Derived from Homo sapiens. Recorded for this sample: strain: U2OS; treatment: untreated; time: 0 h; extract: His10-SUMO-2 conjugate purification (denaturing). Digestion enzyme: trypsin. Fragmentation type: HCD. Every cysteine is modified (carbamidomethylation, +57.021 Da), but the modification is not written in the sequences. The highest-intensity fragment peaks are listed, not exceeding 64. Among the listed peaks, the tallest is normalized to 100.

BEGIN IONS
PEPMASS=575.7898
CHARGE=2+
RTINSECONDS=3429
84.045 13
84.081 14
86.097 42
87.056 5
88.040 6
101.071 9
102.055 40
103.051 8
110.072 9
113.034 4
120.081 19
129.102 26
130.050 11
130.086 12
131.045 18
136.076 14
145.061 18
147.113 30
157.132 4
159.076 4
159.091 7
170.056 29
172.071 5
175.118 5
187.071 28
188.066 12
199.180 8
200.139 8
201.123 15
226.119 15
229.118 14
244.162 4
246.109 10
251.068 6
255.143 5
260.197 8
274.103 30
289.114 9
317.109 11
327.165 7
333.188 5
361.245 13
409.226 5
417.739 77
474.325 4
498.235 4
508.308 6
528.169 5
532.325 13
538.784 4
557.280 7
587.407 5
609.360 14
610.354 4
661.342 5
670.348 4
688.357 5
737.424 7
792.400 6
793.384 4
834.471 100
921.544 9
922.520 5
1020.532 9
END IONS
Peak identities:
| m/z | ion |
|---|---|
| 147.11 | y1 |
| 260.20 | y2 |
| 361.25 | y3 |
| 508.31 | y4 |
| 609.36 | y5 |
| 737.42 | y6 |
| 834.47 | y7 |
| 417.74 | y7^2 |
| 1020.53 | y9 |
| 131.05 | b1 |
| 188.07 | b2 |
| 317.11 | b3 |
| 129.10 | y1-H2O |
| 130.09 | y1-NH3 |
| 409.23 | y7-NH3^2 |
| 170.06 | b2-H2O |
| 103.05 | a1 |
| 289.11 | a3 |
| 159.08 | int. GE-CO |
| 187.07 | int. GE |
| 226.12 | int. PQ |
| 327.17 | int. PQT |
| 84.05 | imm. E-H2O |
| 84.08 | imm. K-NH3 |
| 86.10 | imm. L/I |
| 101.07 | imm. Q |
| 102.06 | imm. E |
| 120.08 | imm. F |
Peptide: [+43.0058]-SGEPQTFTLK
Probability: 0.99
Modifications: carbamylation on the N-terminus
Share of listed intensity explained: 68%
Cleavages seen: 9 of 9
Source protein: Integrin beta-1 (ITGB1, P05556)
Protein positions: 125-134
Precursor neutral mass: 1149.565 Da
Order not fixed by the main ion series: none